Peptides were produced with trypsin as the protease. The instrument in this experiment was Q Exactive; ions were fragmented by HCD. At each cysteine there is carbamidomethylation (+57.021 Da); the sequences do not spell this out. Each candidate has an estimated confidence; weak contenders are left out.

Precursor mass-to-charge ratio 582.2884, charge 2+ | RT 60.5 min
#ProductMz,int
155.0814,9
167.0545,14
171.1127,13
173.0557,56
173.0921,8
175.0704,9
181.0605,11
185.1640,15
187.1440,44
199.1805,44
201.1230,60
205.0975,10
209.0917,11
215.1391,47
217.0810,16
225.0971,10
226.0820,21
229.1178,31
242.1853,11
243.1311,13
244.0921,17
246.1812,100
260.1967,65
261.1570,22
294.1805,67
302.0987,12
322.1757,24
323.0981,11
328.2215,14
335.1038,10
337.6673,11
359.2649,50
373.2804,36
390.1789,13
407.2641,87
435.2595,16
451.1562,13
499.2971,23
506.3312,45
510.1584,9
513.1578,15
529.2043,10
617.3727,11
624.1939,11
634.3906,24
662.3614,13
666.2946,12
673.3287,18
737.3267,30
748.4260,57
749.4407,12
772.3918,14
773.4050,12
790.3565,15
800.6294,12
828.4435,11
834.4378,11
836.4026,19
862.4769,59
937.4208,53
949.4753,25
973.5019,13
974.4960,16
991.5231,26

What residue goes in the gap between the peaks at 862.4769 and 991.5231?
A gap of 129.0462 fits glutamate (E), residue mass 129.0426.

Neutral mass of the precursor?
The expression (m/z − 1.00728) × 2 evaluates to 1162.562 Da.

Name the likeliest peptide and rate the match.
GDENNQFLVK - almost certain

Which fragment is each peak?
173.0557  b2
246.1812  y2
302.0987  b3
359.2649  y3
390.1789  internal NQF
506.3312  y4
513.1578  b5-NH3
634.3906  y5
748.4260  y6
862.4769  y7
973.5019  y8-H2O
974.4960  y8-NH3
991.5231  y8

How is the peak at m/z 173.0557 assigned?
For m/z 173.0557, the assignment is b2: the first 2 residues (GD), charge 1+.